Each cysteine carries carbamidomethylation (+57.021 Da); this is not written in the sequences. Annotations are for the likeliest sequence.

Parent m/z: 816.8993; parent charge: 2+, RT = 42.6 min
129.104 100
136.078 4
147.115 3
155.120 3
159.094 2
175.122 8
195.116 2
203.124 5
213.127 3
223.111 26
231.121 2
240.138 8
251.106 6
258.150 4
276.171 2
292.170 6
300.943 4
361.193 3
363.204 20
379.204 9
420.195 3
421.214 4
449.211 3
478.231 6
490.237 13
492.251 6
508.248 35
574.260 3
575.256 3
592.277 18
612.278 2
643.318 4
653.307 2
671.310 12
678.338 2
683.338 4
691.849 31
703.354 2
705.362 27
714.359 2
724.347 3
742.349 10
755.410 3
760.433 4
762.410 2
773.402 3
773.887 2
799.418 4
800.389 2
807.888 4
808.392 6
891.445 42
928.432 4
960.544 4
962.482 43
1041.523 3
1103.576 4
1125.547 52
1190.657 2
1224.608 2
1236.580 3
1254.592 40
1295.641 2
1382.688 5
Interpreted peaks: imm(Y) = 136.078; imm(W) = 159.094; y1 = 175.122; a2 = 223.111; int. KE-H2O = 240.138; b2 = 251.106; int. KE = 258.150; y2 = 276.171; int. YK = 292.170; b3-H2O = 361.193; y3 = 363.204; b3 = 379.204; int. YKE = 421.214; y4 = 478.231; b4-H2O = 490.237; int. KEYA = 492.251; b4 = 508.248; y5-H2O = 574.260; y5 = 592.277; a5 = 643.318; b5-H2O = 653.307; b5 = 671.310; y11-NH3 2+ = 683.338; y11 2+ = 691.849; y6 = 705.362; a6 = 714.359; b6-H2O = 724.347; b6 = 742.349; precursor-H2O 2+ = 807.888; precursor-H2O 2+ iso1 = 808.392; y7 = 891.445; b7 = 928.432; y8 = 962.482; b8 = 1041.523; y9 = 1125.547; y10-H2O = 1236.580; y10 = 1254.592; y11 = 1382.688
Candidates:
* SYKEYAWLNDSTR (0.99)
Elemental formula: C73H105N19O24
Error: +16.0 ppm
Cleavages seen: 11 of 12
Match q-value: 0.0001
Measured neutral mass: 1631.784 Da

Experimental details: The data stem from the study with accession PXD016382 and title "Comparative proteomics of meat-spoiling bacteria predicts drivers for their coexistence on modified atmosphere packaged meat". Sample conditions: material: bacterial cells; medium: meat simulation medium; time: exponential growth phase. Proteins were proteolysed with trypsin. Acquisition: HCD on Q Exactive HF-X.